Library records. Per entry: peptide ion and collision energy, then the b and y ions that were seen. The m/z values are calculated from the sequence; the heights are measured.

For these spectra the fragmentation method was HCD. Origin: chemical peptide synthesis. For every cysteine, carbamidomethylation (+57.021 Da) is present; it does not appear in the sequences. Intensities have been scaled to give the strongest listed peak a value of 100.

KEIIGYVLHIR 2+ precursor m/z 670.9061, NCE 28
```text
857.499,"100" = y7
970.583,"60" = y8
371.229,"49" = b3
175.119,"37" = y1
1083.667,"37" = y9
288.203,"30" = y2
484.313,"29" = b4
1212.710,"20" = y10
258.145,"19" = b2
542.337,"18" = y9 2+
637.414,"18" = y5
538.346,"12" = y4
800.478,"11" = y6
425.262,"10" = y3
916.550,"8" = b8
```

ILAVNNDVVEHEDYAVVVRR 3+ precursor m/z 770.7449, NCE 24
```text
1042.530,"100" = y18 2+
957.477,"72" = y16 2+
227.175,"38" = b2
1007.011,"33" = y17 2+
298.213,"30" = b3
900.455,"20" = y15 2+
736.386,"11" = y12 2+
785.920,"11" = y13 2+
1099.072,"10" = y19 2+
843.434,"9" = y14 2+
686.852,"7" = y11 2+
397.281,"6" = b4
175.119,"4" = y1
431.767,"3" = y7 2+
622.331,"2" = y10 2+
```

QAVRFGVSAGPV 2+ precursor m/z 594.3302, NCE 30
```text
215.139,"100" = y2
973.521,"80" = b10
272.160,"39" = y3
916.500,"36" = b9
758.431,"17" = b7
845.463,"16" = b8
889.489,"9" = y9
430.230,"6" = y5
455.272,"6" = b4
343.198,"4" = y4
487.264,"4" = b10 2+
200.103,"3" = b2
535.791,"3" = b11 2+
602.341,"2" = b5
988.557,"2" = y10
423.235,"1" = b8 2+
458.754,"1" = b9 2+
733.388,"1" = y8
```

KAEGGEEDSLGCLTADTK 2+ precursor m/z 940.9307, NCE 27
```text
248.160,"100" = y2
1633.701,"58" = b16
1065.525,"39" = y10
865.408,"38" = y8
535.272,"34" = y5
816.337,"32" = b8
434.225,"26" = y4
363.187,"23" = y3
1016.453,"22" = b10
1552.680,"22" = y15
1180.551,"21" = y11
1309.594,"20" = y12
329.182,"19" = b3
1346.589,"16" = b13
572.267,"14" = b6
648.356,"14" = y6
1447.637,"14" = b14
701.310,"13" = b7
1233.505,"13" = b12
1681.722,"13" = y16
1752.759,"13" = y17
147.113,"12" = y1
817.354,"12" = b16 2+
978.492,"12" = y9
1073.475,"11" = b11
1518.674,"10" = b15
841.365,"9" = y16 2+
867.878,"8" = b17 2+
903.369,"8" = b9
200.139,"7" = b2
876.883,"7" = y17 2+
808.387,"6" = y7
1495.658,"6" = y14
443.225,"5" = b5
724.322,"5" = b14 2+
1438.637,"5" = y13
386.203,"4" = b4
1734.749,"4" = b17
```

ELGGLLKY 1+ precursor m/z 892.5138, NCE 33
```text
470.261,"100" = b5
310.176,"84" = y2
357.177,"75" = b4
423.260,"40" = y3
583.345,"27" = b6
650.387,"24" = y6
243.134,"20" = b2
593.366,"8" = y5
763.471,"8" = y7
711.440,"7" = b7
536.344,"6" = y4
```

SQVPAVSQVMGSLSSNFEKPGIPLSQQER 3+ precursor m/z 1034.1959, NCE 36
```text
216.098,"100" = b2
1124.606,"67" = y10
857.448,"52" = y7
315.166,"22" = b3
483.256,"13" = b5
582.325,"12" = b6
175.119,"10" = y1
1252.701,"10" = y11
1381.743,"7" = y12
647.311,"6" = y5
1027.553,"6" = y9
1037.532,"4" = y19 2+
1816.919,"4" = y16
432.220,"3" = y3
560.279,"3" = y4
970.532,"3" = y8
1103.052,"3" = y20 2+
1528.812,"3" = y13
304.162,"2" = y2
626.854,"2" = y11 2+
760.395,"2" = y6
1642.855,"2" = y14
1729.887,"2" = y15
797.415,"1" = b8
908.963,"1" = y16 2+
1009.021,"1" = y18 2+
1930.003,"1" = y17
```

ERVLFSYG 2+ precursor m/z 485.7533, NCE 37
```text
732.404,"100" = b6
645.372,"73" = b5
498.303,"66" = b4
239.103,"61" = y2
286.151,"31" = b2
385.219,"22" = b3
323.190,"2" = b5 2+
326.135,"2" = y3
366.706,"1" = b6 2+
```

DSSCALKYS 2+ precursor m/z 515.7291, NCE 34
```text
397.208,"100" = y3
269.113,"72" = y2
581.329,"65" = y5
106.050,"63" = y1
203.066,"53" = b2
510.292,"43" = y4
521.166,"36" = b5
741.360,"36" = y6
828.392,"26" = y7
371.184,"25" = y6 2+
634.250,"20" = b6
925.408,"18" = b8
414.700,"11" = y7 2+
290.098,"7" = b3
450.129,"5" = b4
762.345,"5" = b7
```

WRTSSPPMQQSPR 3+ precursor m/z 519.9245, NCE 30
```text
618.299,"100" = b5
615.321,"75" = y5
358.180,"67" = b6 2+
843.414,"54" = y7
487.262,"52" = y4
470.737,"47" = y8 2+
406.706,"40" = b7 2+
746.361,"36" = y6
600.285,"34" = b10 2+
359.204,"27" = y3
943.445,"18" = b8
272.172,"11" = y2
175.119,"9" = y1
422.211,"8" = y7 2+
343.188,"5" = b2
444.235,"5" = b3
472.226,"5" = b8 2+
514.253,"5" = y9 2+
536.256,"5" = b9 2+
715.352,"5" = b6
531.267,"3" = b4
686.344,"3" = y12 2+
1071.504,"3" = b9
244.135,"1" = y4 2+
308.164,"1" = y5 2+
309.653,"1" = b5 2+
```

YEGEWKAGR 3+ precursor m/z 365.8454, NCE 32
```text
303.178,"100" = y3
431.272,"73" = y4
175.119,"55" = y1
617.352,"39" = y5
232.140,"21" = y2
309.180,"19" = y5 2+
402.212,"17" = y7 2+
293.113,"5" = b2
466.733,"5" = y8 2+
216.140,"4" = y4 2+
746.394,"4" = y6
803.416,"4" = y7
350.135,"3" = b3
```

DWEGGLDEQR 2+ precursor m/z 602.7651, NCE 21
```text
774.374,"100" = y7
903.417,"93" = y8
302.114,"73" = b2
431.156,"40" = b3
547.247,"20" = y4
717.353,"20" = y6
452.212,"13" = y8 2+
488.178,"7" = b4
660.331,"7" = y5
```

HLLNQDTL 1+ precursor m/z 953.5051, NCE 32
```text
251.150,"100" = b2
721.363,"36" = b6
364.234,"34" = b3
478.277,"28" = b4
606.336,"22" = b5
822.410,"17" = b7
703.362,"11" = y6
476.235,"7" = y4
590.278,"4" = y5
233.150,"2" = y2
816.446,"2" = y7
```